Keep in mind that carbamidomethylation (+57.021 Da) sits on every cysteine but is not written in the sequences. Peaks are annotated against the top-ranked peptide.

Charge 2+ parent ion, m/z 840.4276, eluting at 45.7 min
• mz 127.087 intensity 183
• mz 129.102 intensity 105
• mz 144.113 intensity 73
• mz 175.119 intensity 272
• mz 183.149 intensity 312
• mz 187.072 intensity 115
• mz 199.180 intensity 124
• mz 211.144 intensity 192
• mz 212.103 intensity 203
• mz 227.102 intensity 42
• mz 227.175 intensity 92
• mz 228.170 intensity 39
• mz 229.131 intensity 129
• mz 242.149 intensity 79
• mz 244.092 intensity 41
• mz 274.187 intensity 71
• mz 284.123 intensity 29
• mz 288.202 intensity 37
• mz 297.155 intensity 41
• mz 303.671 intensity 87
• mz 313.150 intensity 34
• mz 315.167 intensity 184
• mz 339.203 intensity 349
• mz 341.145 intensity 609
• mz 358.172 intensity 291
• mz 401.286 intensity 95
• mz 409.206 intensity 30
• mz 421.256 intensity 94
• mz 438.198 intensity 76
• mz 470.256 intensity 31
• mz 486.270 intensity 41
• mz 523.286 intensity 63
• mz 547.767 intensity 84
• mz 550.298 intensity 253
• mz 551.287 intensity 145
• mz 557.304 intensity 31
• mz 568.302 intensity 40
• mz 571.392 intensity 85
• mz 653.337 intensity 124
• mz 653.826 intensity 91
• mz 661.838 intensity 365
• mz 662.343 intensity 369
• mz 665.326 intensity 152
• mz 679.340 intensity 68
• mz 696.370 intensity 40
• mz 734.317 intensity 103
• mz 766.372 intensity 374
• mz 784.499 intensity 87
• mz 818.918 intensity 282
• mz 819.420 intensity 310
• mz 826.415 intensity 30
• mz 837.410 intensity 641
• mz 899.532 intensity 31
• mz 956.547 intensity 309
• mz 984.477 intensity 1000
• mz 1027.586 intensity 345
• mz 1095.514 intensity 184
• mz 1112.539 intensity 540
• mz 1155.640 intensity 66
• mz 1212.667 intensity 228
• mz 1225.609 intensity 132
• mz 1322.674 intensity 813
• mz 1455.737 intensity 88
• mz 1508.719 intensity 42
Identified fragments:
y1 +R 175.119
y2 +V 274.187
y3 +F 421.256
y4 +E 550.298
y5 +D 665.326
y6 +T 766.372
y7 +A 837.410
y8 +F 984.477
y9 +Q 1112.539
y10 +L 1225.609
y11 +P 1322.674
y11 2+ 661.838
b2 +K(carb)G 229.131
b3 +E 358.172
b5 +PL 568.302
b6 +Q 696.370
y9-NH3 1095.514
y9-H2O 2+ 547.767
b2-NH3 212.103
b3-NH3 341.145
b4-NH3 438.198
b5-NH3 551.287
b6-NH3 679.340
b7-NH3 826.415
a1 144.113
int PL-CO 183.149
int GE 187.072
int PL 211.144
int EP 227.102
int LQ 242.149
int GEP 284.123
int PLQ 339.203
int PLQF 486.270
int PLQFA 557.304
y11 2+ M+1 662.343
Proposed sequence: K(carb)GEPLQFATDEFVR
Confidence: 85%
Calculated monoisotopic mass: 1678.8315 Da
Mass error: +5.5 ppm
Intensity explained: 71%
Precursor neutral mass: 1678.841 Da
Order not shown by the fragments: K1-G2

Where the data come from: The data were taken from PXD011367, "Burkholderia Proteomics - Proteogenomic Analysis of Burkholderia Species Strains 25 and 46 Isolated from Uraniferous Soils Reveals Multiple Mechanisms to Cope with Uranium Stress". organism=Burkholderia sp. H5.7(2011). Recorded for this sample: strain: SRS-46; genome: SAMN08567954; material: cells; treatment: uranyl nitrate; dose: 1000 µM uranium; time: 1 day; medium: 4 M medium with 0.04% yeast extract. The protein sample was treated with trypsin for digestion. Instrument for these spectra: Q Exactive.